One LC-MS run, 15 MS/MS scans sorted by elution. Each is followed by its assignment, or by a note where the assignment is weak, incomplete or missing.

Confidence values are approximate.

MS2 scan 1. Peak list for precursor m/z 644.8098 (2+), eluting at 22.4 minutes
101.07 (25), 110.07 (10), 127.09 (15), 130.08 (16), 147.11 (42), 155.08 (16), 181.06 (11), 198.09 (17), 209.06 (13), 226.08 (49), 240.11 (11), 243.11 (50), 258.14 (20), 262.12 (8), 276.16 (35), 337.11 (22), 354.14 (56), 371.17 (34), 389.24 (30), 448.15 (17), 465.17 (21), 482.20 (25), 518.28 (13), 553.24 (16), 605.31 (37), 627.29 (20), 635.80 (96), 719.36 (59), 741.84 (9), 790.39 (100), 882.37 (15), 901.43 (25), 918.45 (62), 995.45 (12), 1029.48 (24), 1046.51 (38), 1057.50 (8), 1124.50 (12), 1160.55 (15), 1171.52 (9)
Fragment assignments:
276.16	y2 +EK
389.24	y3 +L
518.28	y4 +E
605.31	y5 +S
719.36	y6 +N
790.39	y7 +A
918.45	y8 +Q
1046.51	y9 +Q
1160.55	y10 +N
243.11	b2 +QN
371.17	b3 +Q
258.14	y2-H2O
901.43	y8-NH3
1029.48	y9-NH3
226.08	b2-NH3
354.14	b3-NH3
482.20	b4-NH3
553.24	b5-NH3
882.37	b8-H2O
995.45	b9-H2O
1124.50	b10-H2O
101.07	a1
635.80	p-H2O++
ID: QNQQANSELEK
Match confidence: very strong
Also possible: none close
PTMs: none
Chemical formula: C51H85N17O22
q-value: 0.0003

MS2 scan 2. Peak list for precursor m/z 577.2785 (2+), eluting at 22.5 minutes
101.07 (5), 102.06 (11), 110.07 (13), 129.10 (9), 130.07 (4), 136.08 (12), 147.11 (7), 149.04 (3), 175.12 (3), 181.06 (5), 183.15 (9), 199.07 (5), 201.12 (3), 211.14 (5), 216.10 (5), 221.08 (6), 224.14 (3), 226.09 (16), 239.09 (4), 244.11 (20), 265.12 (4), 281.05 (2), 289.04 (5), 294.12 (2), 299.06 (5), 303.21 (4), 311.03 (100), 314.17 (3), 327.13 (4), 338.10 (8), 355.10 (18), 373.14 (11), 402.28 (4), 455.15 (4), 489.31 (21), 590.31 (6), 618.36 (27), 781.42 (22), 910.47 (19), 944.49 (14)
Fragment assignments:
147.11	y1 +K
303.21	y2 +R
402.28	y3 +V
489.31	y4 +S
618.36	y5 +E
781.42	y6 +Y
910.47	y7 +E
373.14	b3 +ENE
129.10	y1-H2O
102.06	a1
216.10	a2
136.08	imm(Y)
ID: ENEYESVRK
Match confidence: very strong
Also possible: none close
PTMs: none
Chemical formula: C48H76N14O19
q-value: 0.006

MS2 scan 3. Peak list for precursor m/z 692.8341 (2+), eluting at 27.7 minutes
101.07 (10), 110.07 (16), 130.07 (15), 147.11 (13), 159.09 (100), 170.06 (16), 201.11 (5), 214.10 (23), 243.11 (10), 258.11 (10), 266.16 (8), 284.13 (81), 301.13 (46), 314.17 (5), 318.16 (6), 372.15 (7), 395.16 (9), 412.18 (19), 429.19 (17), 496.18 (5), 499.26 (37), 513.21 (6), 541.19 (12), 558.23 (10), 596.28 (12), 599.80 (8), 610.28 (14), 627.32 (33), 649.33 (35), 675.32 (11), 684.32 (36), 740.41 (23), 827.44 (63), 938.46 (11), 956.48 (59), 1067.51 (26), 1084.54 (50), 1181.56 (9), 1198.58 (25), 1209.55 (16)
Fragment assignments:
147.11	y1 +K
499.26	y4 +SQH
627.32	y5 +Q
740.41	y6 +I
827.44	y7 +S
956.48	y8 +E
1084.54	y9 +Q
1198.58	y10 +N
599.80	y10++
301.13	b2 +WN
429.19	b3 +Q
558.23	b4 +E
1067.51	y9-NH3
1181.56	y10-NH3
684.32	p-NH3++
243.11	int NQ
258.11	int QE
372.15	int NQE
101.07	imm(Q)
110.07	imm(H)
159.09	imm(W)
ID: WNQESIQSQHK
Match confidence: very strong
Also possible: none close
PTMs: none
Chemical formula: C59H89N19O20
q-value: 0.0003

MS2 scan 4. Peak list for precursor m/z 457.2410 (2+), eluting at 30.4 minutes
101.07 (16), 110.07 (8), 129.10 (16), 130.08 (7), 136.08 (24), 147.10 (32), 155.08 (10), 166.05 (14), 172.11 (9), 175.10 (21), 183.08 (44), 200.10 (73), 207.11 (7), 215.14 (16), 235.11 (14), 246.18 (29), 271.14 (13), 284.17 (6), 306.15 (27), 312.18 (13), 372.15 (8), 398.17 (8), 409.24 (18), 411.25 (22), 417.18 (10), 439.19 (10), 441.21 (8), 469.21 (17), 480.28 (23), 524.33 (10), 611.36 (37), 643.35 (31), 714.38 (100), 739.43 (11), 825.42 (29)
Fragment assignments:
246.18	y2 +VK
409.24	y3 +Y
480.28	y4 +A
643.35	y5 +Y
714.38	y6 +A
200.10	b2 +AQ
271.14	b3 +A
129.10	y1-H2O
825.42	y7-NH3
183.08	b2-NH3
417.18	b4-NH3
172.11	a2
207.11	int AY-CO
235.11	int AY
306.15	int AYA
398.17	int YAY
469.21	int AYAY
101.07	imm(Q)
136.08	imm(Y)
ID: AQAYAYVK
Match confidence: strong
Also possible: none close
PTMs: none
Chemical formula: C43H64N10O12
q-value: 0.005

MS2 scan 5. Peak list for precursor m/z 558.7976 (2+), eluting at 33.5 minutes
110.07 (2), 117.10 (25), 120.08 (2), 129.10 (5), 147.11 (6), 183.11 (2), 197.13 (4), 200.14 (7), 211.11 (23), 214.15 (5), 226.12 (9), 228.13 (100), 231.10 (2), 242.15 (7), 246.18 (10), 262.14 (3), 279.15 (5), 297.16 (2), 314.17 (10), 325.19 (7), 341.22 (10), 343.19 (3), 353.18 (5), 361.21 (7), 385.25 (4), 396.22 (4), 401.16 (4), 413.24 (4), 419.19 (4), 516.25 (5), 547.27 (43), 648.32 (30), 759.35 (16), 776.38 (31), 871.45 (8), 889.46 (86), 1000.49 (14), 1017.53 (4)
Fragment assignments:
147.11	y1 +K
262.14	y2 +D
547.27	y5 +PST
648.32	y6 +T
776.38	y7 +Q
889.46	y8 +I
1017.53	y9 +Q
228.13	b2 +VQ
341.22	b3 +I
129.10	y1-H2O
759.35	y7-NH3
871.45	y8-H2O
1000.49	y9-NH3
211.11	b2-NH3
200.14	a2
214.15	int QI-CO
242.15	int QI
401.16	int PSTD
ID: VQIQTPSTDK
Match confidence: very strong
Also possible: none close
PTMs: none
Chemical formula: C47H81N13O18
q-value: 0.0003

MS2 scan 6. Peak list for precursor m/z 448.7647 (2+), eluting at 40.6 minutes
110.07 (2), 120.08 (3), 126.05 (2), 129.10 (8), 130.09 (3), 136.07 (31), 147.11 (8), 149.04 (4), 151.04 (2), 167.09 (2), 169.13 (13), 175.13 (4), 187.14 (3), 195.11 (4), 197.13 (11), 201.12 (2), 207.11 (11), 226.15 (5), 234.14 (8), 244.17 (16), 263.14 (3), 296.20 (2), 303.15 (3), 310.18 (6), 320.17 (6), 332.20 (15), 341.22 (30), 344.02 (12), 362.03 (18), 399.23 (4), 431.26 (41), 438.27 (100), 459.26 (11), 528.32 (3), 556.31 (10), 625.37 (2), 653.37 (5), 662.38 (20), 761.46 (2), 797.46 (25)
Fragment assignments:
147.11	y1 +K
244.17	y2 +P
797.46	y7
399.23	y7++
341.22	b3 +VQL
556.31	b5 +QS
653.37	b6 +P
129.10	y1-H2O
130.09	y1-NH3
528.32	a5
625.37	a6
ID: VQLQSPPK
Match confidence: weak
Also possible: none close

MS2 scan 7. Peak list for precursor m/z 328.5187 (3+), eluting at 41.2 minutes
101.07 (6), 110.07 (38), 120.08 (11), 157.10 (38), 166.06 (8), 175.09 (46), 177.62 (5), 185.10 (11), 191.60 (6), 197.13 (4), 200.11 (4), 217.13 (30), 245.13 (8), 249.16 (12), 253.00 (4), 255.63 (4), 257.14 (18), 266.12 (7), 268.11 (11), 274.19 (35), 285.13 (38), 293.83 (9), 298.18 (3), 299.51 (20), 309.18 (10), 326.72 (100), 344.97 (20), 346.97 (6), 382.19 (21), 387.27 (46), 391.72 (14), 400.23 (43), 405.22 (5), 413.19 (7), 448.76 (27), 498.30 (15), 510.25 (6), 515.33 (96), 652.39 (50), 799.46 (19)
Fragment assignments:
274.19	y2 +VR
387.27	y3 +L
515.33	y4 +Q
652.39	y5 +H
799.46	y6 +F
400.23	y6++
448.76	y7++ +P
299.51	y7+++
498.30	y4-NH3
391.72	y6-NH3++
157.10	a2
217.13	int PF-CO
245.13	int PF
266.12	int HQ
285.13	int FH
382.19	int PFH
413.19	int FHQ
510.25	int PFHQ
101.07	imm(Q)
110.07	imm(H)
120.08	imm(F)
ID: SPFHQLVR
Match confidence: very strong
Also possible: none close
PTMs: none
Chemical formula: C45H70N14O11
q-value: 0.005

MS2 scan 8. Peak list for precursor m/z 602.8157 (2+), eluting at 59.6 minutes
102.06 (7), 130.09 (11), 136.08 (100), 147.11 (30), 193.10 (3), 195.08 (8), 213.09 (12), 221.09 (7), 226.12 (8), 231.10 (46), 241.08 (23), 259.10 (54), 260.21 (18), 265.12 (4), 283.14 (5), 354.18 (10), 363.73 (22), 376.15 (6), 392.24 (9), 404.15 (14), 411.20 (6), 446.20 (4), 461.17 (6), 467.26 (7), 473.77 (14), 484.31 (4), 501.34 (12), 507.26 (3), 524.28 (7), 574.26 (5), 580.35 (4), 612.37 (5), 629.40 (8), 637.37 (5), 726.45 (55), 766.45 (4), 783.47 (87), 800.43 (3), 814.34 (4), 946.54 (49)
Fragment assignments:
147.11	y1 +K
501.34	y4 +QIL
629.40	y5 +Q
726.45	y6 +P
363.73	y6++
783.47	y7 +G
392.24	y7++
946.54	y8 +Y
473.77	y8++
130.09	y1-NH3
484.31	y4-NH3
612.37	y5-NH3
766.45	y7-NH3
241.08	b2-H2O
404.15	b3-H2O
461.17	b4-H2O
814.34	b7-H2O
102.06	a1
231.10	a2
193.10	int YG-CO
221.09	int YG
226.12	int PQ
283.14	int GPQ
354.18	int PQQ
411.20	int GPQQ
446.20	int YGPQ
467.26	int PQQI
580.35	int PQQIL
136.08	imm(Y)
ID: EEYGPQQILK
Match confidence: strong
Also possible: none close
PTMs: none
Chemical formula: C54H85N13O18
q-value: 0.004

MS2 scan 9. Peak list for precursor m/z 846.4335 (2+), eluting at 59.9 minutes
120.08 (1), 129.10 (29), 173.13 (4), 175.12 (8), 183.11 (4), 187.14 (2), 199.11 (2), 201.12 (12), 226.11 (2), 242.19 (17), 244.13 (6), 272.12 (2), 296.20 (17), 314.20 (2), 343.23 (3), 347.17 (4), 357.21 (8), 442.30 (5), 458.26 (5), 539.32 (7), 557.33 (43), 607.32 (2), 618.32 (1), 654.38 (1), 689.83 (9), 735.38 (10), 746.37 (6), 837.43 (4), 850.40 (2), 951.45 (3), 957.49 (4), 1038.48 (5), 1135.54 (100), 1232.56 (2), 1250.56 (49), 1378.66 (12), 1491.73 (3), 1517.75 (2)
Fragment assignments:
175.12	y1 +R
347.17	y3 +GD
607.32	y5 +FL
735.38	y6 +Q
850.40	y7 +D
951.45	y8 +T
1038.48	y9 +S
1135.54	y10 +P
1250.56	y11 +D
1378.66	y12 +K
689.83	y12++
1491.73	y13 +I
746.37	y13++
201.12	b2 +VT
557.33	b5 +IKD
654.38	b6 +P
957.49	b9 +STD
1517.75	b14
1232.56	y11-H2O
183.11	b2-H2O
296.20	b3-H2O
539.32	b5-H2O
173.13	a2
837.43	p-H2O++
242.19	int IK
244.13	int KD
343.23	int TIK
357.21	int IKD
458.26	int TIKD
120.08	imm(F)
ID: VTIKDPSTDQFLGDR
Match confidence: very strong
Also possible: none close
PTMs: none
Chemical formula: C73H118N20O26
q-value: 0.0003

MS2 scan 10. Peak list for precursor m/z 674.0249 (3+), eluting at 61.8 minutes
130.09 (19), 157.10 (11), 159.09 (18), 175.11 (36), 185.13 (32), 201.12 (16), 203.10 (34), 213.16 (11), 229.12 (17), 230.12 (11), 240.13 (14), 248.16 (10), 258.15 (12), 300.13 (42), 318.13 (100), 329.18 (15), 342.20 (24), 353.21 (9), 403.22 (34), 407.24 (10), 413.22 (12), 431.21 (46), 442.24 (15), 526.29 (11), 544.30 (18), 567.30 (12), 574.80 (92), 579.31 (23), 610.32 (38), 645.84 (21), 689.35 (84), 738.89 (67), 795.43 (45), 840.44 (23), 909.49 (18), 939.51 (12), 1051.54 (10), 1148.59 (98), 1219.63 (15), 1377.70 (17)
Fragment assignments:
248.16	y2 +TK
579.31	y5 +PSF
1051.54	y9
1148.59	y10 +P
574.80	y10++
1219.63	y11 +A
610.32	y11++
645.84	y12++ +A
1377.70	y13 +S
689.35	y13++
738.89	y14++ +V
795.43	y15++ +L
909.49	y17++ +DL
203.10	b2 +TT
318.13	b3 +D
431.21	b4 +L
544.30	b5 +L
130.09	y1-NH3
526.29	b5-H2O
175.11	a2
403.22	a4
201.12	int DL-CO
213.16	int LV
229.12	int DL
230.12	int SAA
240.13	int AAP
258.15	int EK
342.20	int DLL
ID: TTDLLVSAAPSQEKPSFTK
Match confidence: weak
Also possible: TTDILVSAAPSQEKPSFTK (weak)
The I/L forms fit the peaks equally well.

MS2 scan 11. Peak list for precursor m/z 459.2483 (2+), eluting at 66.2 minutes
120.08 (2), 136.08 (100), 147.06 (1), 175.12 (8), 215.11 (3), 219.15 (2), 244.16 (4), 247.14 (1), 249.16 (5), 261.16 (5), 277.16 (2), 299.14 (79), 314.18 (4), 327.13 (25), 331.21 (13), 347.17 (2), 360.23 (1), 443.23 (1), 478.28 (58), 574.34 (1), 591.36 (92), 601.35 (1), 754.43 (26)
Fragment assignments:
175.12	y1 +R
331.21	y3 +VG
478.28	y4 +F
591.36	y5 +I
754.43	y6 +Y
327.13	b2 +YY
215.11	y2-NH3
314.18	y3-NH3
574.34	y5-NH3
299.14	a2
219.15	int FV-CO
247.14	int FV
249.16	int YI-CO
261.16	int IF
277.16	int YI
360.23	int IFV
120.08	imm(F)
136.08	imm(Y)
ID: YYIFVGR
Match confidence: very strong
Also possible: none close
PTMs: none
Chemical formula: C46H64N10O10
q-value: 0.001

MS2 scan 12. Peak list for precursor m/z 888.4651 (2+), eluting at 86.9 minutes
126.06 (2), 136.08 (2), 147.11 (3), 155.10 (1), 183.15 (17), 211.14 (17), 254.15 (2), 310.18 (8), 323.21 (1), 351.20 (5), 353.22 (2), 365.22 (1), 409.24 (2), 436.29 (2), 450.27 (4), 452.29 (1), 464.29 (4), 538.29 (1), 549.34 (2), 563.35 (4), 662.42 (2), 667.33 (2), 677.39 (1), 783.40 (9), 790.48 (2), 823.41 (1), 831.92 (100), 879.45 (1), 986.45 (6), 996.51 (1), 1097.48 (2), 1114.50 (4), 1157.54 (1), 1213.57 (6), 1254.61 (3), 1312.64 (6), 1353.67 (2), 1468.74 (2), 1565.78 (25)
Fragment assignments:
147.11	y1 +K
310.18	y2 +Y
409.24	y3 +V
538.29	y4 +E
667.33	y5 +E
986.45	y8 +GFD
1114.50	y9 +Q
1213.57	y10 +V
1312.64	y11 +V
1468.74	y13 +GV
1565.78	y14 +P
783.40	y14++
831.92	y15++ +P
211.14	b2 +IP
365.22	b4 +PG
464.29	b5 +V
563.35	b6 +V
662.42	b7 +V
790.48	b8 +Q
1097.48	y9-NH3
823.41	y15-NH3++
183.15	a2
436.29	a5
254.15	int PGV
353.22	int PGVV
450.27	int PPGVV
452.29	int PGVVV
549.34	int PPGVVV
136.08	imm(Y)
ID: IPPGVVVQGFDEEVYK
Match confidence: very strong
Also possible: none close
PTMs: none
Chemical formula: C83H126N18O25
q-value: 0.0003

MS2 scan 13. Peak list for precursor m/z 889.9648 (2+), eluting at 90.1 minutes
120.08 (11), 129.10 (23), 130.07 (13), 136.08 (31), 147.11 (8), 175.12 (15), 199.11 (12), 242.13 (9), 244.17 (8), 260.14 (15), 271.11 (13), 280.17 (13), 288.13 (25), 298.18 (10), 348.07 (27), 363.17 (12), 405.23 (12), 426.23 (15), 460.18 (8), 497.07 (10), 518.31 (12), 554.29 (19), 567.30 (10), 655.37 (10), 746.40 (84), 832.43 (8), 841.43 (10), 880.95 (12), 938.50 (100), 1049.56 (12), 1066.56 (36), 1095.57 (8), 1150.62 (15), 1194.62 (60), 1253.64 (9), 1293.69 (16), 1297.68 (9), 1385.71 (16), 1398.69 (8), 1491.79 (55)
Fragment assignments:
175.12	y1 +R
405.23	y3 +MV
518.31	y4 +L
655.37	y5 +H
938.50	y7 +PW
1066.56	y8 +Q
1194.62	y9 +Q
1293.69	y10 +V
1491.79	y12 +PT
746.40	y12++
288.13	b2 +WT
567.30	b5-H2O
260.14	a2
880.95	p-H2O++
199.11	int TP
280.17	int PTV-H2O
298.18	int PTV
426.23	int PTVQ
554.29	int PTVQQ
ID: WTPTVQQPWHLMVR
Match confidence: very strong
Also possible: none close
PTMs: none
Chemical formula: C83H123N23O19S
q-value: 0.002

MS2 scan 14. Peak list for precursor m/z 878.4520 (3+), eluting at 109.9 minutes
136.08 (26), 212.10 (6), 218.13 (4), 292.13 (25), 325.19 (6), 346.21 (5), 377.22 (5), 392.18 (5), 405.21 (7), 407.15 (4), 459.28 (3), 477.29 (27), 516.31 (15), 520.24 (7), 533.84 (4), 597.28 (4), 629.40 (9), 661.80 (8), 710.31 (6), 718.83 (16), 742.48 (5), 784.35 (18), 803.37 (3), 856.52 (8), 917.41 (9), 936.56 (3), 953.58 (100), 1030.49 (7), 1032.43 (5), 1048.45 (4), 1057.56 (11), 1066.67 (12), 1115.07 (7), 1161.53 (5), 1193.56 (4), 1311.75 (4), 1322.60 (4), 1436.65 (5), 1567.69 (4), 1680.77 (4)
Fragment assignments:
346.21	y3 +QAK
516.31	y5 +GL
629.40	y6 +L
742.48	y7 +L
953.58	y9 +PN
477.29	y9++
1066.67	y10 +L
533.84	y10++
1311.75	y12 +NM
1057.56	y19++
1115.07	y20++ +D
292.13	b3 +GAY
405.21	b4 +I
520.24	b5 +D
1193.56	b11
597.28	b11++
1322.60	b12 +E
661.80	b12++
1436.65	b13 +N
718.83	b13++
1567.69	b14 +M
784.35	b14++
1680.77	b15 +L
936.56	y9-NH3
710.31	b13-NH3++
377.22	a4
212.10	int PN
325.19	int LPN
392.18	int YID
407.15	int NYE
136.08	imm(Y)
ID: GAYIDPNKGNYENMLPNLLGLQAK
Match confidence: very strong
Also possible: none close
PTMs: none
Chemical formula: C117H185N31O36S
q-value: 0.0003

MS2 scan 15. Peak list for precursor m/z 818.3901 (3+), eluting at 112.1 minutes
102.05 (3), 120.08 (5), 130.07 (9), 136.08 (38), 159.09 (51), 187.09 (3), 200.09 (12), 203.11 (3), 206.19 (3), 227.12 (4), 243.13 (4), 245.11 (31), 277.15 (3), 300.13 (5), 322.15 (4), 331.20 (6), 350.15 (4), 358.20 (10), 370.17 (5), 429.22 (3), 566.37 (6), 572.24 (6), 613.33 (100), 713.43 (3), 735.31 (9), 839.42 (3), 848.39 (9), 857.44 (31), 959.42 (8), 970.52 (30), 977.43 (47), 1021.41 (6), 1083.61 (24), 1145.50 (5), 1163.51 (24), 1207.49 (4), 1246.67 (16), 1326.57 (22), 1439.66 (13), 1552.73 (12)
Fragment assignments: no assignments
ID: no confident match

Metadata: Sample species: Paramecium triaurelia. The study asks how germline-specific scnRNAs are selected during programmed DNA elimination in Paramecium and identifies Gtsf1 as a Ptiwi09 partner. For the proteomics, 3xFLAG-Ptiwi09-expressing cells and non-transformed control cells near the onset of autogamy were used for anti-FLAG immunoprecipitation. Co-purified proteins were compared by label-free MS: four Ptiwi09 IP replicates against two control IP replicates. The sample: strain: 51; material: whole cells; time: about 1.5 h before onset of autogamy; extract: anti-FLAG immunoprecipitation. The peptides result from digestion with trypsin. The data come from LTQ Orbitrap Elite.